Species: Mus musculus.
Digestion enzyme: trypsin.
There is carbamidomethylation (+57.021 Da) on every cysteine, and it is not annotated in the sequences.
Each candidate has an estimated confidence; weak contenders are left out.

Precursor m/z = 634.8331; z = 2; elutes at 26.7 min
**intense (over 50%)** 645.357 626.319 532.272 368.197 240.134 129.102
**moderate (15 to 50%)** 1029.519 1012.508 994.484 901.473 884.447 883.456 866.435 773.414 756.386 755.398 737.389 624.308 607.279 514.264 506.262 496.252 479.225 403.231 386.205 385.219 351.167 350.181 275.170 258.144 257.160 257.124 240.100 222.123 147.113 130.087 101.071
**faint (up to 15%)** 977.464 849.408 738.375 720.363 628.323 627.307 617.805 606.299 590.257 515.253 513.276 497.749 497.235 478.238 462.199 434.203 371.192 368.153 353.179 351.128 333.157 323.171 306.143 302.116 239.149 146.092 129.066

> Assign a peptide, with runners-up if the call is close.
(pyro)-QKQQQLEQQK
Confidence: firm, 99%

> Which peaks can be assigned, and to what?
147.113: y1; 275.170: y2; 403.231: y3; 532.272: y4; 645.357: y5; 773.414: y6; 901.473: y7; 1029.519: y8; 240.134: b2; 368.197: b3; 496.252: b4; 624.308: b5; 737.389: b6; 866.435: b7; 994.484: b8; 497.749: b8++; 129.102: y1-H2O; 130.087: y1-NH3; 257.160: y2-H2O; 258.144: y2-NH3; 385.219: y3-H2O; 386.205: y3-NH3; 514.264: y4-H2O; 515.253: y4-NH3; 628.323: y5-NH3; 755.398: y6-H2O; 756.386: y6-NH3; 883.456: y7-H2O; 884.447: y7-NH3; 1012.508: y8-NH3; 506.262: y8-H2O++; 222.123: b2-H2O; 350.181: b3-H2O; 351.167: b3-NH3; 478.238: b4-H2O; 479.225: b4-NH3; 606.299: b5-H2O; 607.279: b5-NH3; 720.363: b6-NH3; 849.408: b7-NH3; 977.464: b8-NH3; 626.319: precursor-NH3++; 257.124: internal QQ; 353.179: internal QLE-H2O; 371.192: internal QLE; 513.276: internal KQQQ; 101.071: immonium Q

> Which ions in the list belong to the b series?
b2, b3, b4, b5, b6, b7 and b8.